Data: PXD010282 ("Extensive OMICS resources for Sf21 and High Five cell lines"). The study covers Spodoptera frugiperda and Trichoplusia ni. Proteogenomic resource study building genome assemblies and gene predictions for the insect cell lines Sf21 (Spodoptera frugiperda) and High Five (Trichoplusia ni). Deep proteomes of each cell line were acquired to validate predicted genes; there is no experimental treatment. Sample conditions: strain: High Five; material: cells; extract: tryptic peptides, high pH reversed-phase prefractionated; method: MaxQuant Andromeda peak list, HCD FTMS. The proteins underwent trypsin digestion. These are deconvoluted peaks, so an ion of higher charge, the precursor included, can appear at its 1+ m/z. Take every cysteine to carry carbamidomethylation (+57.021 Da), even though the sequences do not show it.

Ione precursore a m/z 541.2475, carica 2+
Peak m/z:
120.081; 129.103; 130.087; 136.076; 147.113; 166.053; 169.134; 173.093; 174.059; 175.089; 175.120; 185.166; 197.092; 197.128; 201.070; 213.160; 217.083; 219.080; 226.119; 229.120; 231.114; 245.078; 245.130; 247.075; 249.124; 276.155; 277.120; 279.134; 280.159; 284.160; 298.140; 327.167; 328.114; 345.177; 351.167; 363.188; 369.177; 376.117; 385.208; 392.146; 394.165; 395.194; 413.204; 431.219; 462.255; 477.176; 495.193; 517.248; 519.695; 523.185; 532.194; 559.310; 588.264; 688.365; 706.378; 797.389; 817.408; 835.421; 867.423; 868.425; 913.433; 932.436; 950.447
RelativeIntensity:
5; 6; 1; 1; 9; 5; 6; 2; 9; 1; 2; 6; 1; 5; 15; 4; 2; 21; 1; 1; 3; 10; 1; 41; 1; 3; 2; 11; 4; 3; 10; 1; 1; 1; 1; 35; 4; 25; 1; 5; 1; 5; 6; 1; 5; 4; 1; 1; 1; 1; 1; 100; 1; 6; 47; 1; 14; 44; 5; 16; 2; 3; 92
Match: MDEFPVSEK
Estimated confidence: 99%
Mods: none | Cleavages seen: 8 of 8 | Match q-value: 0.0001 | Measured neutral mass: 1080.480 Da
Marked peaks: 120.081: immonium F | 129.103: y1-H2O | 130.087: y1-NH3 | 147.113: y1 | 169.134: internal-PV-CO | 197.128: internal-PV | 217.083: internal-SE | 219.080: a2 | 245.078: internal-DE | 245.130: internal-FP | 247.075: b2 | 249.124: internal-EF-CO | 276.155: y2 | 277.120: internal-EF | 280.159: y5++ | 284.160: internal-PVS | 345.177: y3-H2O | 363.188: y3 | 376.117: b3 | 392.146: internal-DEF | 413.204: internal-PVSE | 462.255: y4 | 495.193: a4 | 523.185: b4 | 559.310: y5 | 688.365: y6-H2O | 706.378: y6 | 817.408: y7-H2O | 835.421: y7 | 932.436: y8-H2O | 950.447: y8